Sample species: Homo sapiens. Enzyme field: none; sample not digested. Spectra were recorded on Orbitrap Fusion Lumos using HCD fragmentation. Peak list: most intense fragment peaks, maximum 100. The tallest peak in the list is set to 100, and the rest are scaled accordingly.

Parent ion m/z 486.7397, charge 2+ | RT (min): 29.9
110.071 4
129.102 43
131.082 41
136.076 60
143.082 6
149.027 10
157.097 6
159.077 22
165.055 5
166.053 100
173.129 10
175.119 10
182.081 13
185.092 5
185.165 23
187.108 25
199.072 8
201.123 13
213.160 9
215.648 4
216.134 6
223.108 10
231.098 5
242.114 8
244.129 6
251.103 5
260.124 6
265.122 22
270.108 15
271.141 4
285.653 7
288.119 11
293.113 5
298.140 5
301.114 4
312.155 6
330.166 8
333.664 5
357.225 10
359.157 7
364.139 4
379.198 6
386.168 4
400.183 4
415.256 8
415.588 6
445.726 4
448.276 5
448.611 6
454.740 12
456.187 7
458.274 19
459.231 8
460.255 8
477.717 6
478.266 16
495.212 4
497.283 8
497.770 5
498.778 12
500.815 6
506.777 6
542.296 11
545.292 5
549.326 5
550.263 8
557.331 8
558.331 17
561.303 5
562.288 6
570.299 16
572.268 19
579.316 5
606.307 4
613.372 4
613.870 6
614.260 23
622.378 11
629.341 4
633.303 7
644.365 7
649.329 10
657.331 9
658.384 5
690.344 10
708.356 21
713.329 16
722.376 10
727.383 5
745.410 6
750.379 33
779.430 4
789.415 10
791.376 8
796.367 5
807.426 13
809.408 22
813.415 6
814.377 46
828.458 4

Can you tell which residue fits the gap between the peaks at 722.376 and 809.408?
Observed difference: 87.032. Matching residue: serine (S). Residue mass: 87.032.

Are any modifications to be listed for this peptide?
Yes, record oxidation on M8.

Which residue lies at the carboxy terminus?
The residue is methionine (M).

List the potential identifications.
YSKVTEVM[+15.9949]
Match confidence: very strong, 99%
Runners-up: none found

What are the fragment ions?
- 166.053: y1
- 136.076: Y immonium
- 809.408: y7
- 265.122: y2
- 708.356: b6
- 478.266: b4
- 807.426: b7
- 201.123: y2-CH4SO
- 454.740: precursor-CH4SO 2+
- 223.108: a2
- 722.376: y6
- 789.415: b7-H2O
- 690.344: b6-H2O
- 460.255: b4-H2O
- 330.166: y3-CH4SO
- 562.288: b5-NH3
- 745.410: y7-CH4SO
- 379.198: b3
- 579.316: b5
- 251.103: b2
- 561.303: b5-H2O
- 495.212: y4
- 779.430: a7

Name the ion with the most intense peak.
Ion: y1. m/z: 166.053. Corresponds to the last residue (M), charge 1+.